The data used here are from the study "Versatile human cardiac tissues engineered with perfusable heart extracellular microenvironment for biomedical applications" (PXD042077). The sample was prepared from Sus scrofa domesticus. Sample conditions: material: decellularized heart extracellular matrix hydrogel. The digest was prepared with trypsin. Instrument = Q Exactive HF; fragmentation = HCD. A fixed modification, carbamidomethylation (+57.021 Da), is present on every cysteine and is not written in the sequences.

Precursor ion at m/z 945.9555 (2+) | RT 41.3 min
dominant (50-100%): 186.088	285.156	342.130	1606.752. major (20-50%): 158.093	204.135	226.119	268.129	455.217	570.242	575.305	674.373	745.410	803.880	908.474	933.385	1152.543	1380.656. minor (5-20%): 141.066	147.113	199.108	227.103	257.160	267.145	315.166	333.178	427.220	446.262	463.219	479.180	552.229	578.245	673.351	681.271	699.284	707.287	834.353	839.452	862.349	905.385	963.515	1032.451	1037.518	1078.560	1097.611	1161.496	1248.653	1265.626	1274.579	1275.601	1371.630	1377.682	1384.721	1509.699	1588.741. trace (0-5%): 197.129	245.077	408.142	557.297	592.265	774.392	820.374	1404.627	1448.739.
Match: NAVPEDIDEYAVEIEGK, probability 99%
Theoretical neutral mass: 1889.8895 Da
Precursor mass error: +3.7 ppm
Matched intensity: 76%
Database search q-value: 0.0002
Ion assignments: b3 (285.156), y14 (1606.752), b2 (186.088), int. PED (342.130), a2 (158.093), y10 (1152.543), y14²⁺ (803.880), int. PEDID (570.242), b3-NH3 (268.129), y5 (575.305), y7 (745.410), y8 (908.474), y2 (204.135), y6 (674.373), y12 (1380.656), int. PEDI (455.217), y9 (1037.518), int. PE (227.103), int. PE-CO (199.108), y4 (446.262), y3 (333.178), int. PEDIDE (699.284), b3-H2O (267.145), y11 (1265.626), y3-H2O (315.166), y13 (1509.699), int. DEYA (479.180), y1 (147.113), int. EYAV (463.219), a3 (257.160), y14-H2O (1588.741), int. DEY (408.142), y5-H2O (557.297), int. ED (245.077), int. VP (197.129)